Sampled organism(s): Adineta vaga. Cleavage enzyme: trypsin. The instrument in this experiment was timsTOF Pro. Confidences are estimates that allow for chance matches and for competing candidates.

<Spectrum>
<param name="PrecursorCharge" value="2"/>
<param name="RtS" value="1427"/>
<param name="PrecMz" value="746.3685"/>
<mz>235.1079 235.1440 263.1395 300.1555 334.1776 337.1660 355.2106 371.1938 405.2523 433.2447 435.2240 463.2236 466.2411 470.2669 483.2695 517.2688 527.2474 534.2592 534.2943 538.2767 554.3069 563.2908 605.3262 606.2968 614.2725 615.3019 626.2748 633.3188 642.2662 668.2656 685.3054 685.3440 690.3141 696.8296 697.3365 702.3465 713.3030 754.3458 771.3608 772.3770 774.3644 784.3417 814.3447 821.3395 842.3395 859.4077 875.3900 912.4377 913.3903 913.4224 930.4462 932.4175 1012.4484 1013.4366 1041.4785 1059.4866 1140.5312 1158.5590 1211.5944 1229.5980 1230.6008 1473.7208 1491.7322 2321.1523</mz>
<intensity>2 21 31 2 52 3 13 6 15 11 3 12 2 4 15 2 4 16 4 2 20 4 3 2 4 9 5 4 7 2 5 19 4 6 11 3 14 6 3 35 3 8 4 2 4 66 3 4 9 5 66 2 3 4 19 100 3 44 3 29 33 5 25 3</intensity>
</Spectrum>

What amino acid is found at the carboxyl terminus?
Lysine, i.e. K.

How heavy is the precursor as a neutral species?
1490.722 Da [(m/z − 1.00728) × 2].

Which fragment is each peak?
355.2106 (y3), 483.2695 (y4), 554.3069 (y5), 685.3440 (y6), 772.3770 (y7), 859.4077 (y8), 930.4462 (y9), 1059.4866 (y10), 1158.5590 (y11), 1229.5980 (y12), 615.3019 (y12++), 696.8296 (y13++), 263.1395 (b2), 334.1776 (b3), 433.2447 (b4), 633.3188 (b6), 466.2411 (y4-NH3), 912.4377 (y9-H2O), 913.4224 (y9-NH3), 1041.4785 (y10-H2O), 1140.5312 (y11-H2O), 1211.5944 (y12-H2O), 606.2968 (y12-H2O++), 702.3465 (b7-H2O), 235.1440 (a2), 405.2523 (a4), 605.3262 (a6), 1491.7322 (precursor), 235.1079 (int. YA), 300.1555 (int. AVE), 371.1938 (int. AVEA), 1230.6008 (y12 isotope)

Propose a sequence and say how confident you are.
VYAVEASSMAQHAK
Probability: 99%
Competing matches: none close

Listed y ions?
y3, y4, y5, y6, y7, y8, y9, y10, y11, y12 and y13.

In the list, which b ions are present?
b2, b3, b4 and b6.

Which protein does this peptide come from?
type I protein arginine methyltransferase (EDS130_LOCUS16508, A0A814IGV1, Adineta ricciae), residues 187 to 200; number of other genes with the same peptide: 4.

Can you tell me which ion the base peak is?
The signal at m/z 1059.4866 corresponds to y10, namely the last 10 residues (EASSMAQHAK), charge 1+.